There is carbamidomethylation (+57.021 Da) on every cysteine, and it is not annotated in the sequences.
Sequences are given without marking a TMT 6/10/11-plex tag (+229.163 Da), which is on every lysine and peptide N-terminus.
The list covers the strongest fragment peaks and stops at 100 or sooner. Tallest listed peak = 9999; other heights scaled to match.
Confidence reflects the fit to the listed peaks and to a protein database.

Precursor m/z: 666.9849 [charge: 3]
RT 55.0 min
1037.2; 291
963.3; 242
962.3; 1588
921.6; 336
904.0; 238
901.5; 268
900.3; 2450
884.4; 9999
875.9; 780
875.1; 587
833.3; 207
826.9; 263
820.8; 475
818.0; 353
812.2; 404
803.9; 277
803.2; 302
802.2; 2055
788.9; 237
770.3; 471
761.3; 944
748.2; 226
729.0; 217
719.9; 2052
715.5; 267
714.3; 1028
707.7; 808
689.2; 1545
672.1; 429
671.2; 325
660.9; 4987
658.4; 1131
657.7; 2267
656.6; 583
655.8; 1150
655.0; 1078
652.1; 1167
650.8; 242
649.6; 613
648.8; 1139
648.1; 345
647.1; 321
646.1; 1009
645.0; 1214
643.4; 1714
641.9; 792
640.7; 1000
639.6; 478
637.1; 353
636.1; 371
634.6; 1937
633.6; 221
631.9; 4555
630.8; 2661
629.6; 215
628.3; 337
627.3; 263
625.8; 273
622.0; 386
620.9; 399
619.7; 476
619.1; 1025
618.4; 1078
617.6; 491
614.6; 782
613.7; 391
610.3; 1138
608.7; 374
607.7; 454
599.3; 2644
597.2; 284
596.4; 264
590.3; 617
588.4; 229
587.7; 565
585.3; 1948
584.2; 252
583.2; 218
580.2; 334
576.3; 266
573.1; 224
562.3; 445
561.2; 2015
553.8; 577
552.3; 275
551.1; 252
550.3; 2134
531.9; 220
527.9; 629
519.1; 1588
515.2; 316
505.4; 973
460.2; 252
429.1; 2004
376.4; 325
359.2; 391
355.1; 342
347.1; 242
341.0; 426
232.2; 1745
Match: EPEEADHCIQTLDGR
How sure: 99%
Other candidates: none
PTMs: only the fixed ones | Calculated mass: 1997.9316 Da | Mass error: +0.7 ppm | Explained intensity: 48% | Protein match: 17S U2 SnRNP complex component HTATSF1 (Htatsf1, Q8BGC0) | Protein positions: 322-336 | Precursor neutral mass: 1997.933 Da | Order taken from the database: P2-E3, A5-D6, G14-R15
Annotation:
y2: 232.2
y3: 347.1
b1: 359.2
y4: 460.2
b7(2+): 519.1
y9(2+): 550.3
y5: 561.2
y5+i: 562.3
b3: 585.3
b8(2+): 599.3
y11(2+): 643.4
b9(2+): 655.8
prec-H2O(3+): 660.9
y6: 689.2
y12(2+): 707.7
b4: 714.3
b10(2+): 719.9
b11-H2O(2+): 761.3
y7: 802.2
y7+i: 803.2
b13(2+): 884.4
b6: 900.3
y8: 962.3
y8+i: 963.3

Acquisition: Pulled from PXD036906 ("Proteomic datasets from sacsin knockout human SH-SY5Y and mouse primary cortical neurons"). Sample species: Mus musculus. Digestion: trypsin. Fragmented by CID. Fragments were measured at unit resolution, so match them within 0.5 m/z.